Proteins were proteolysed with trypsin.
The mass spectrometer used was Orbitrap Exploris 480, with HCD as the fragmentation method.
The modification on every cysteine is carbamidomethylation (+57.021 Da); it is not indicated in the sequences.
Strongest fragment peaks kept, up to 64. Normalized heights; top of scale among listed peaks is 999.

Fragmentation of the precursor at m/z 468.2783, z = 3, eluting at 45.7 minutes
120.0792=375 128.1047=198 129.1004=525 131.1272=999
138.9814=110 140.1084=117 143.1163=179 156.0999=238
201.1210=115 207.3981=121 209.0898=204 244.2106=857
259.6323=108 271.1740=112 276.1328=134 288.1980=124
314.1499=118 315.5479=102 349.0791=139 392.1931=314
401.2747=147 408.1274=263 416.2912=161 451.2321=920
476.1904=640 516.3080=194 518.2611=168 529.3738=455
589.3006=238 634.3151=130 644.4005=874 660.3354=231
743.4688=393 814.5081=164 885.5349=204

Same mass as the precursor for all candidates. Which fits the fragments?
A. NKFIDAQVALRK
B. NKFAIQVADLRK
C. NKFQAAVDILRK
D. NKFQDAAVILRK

C - NKFQAAVDILRK.

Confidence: secure
Fragment matches: 416.2912: y3, 529.3738: y4, 644.4005: y5, 743.4688: y6, 814.5081: y7, 885.5349: y8, 518.2611: b4, 259.6323: b4++, 589.3006: b5, 660.3354: b6, 129.1004: y1-H2O, 120.0792: imm. F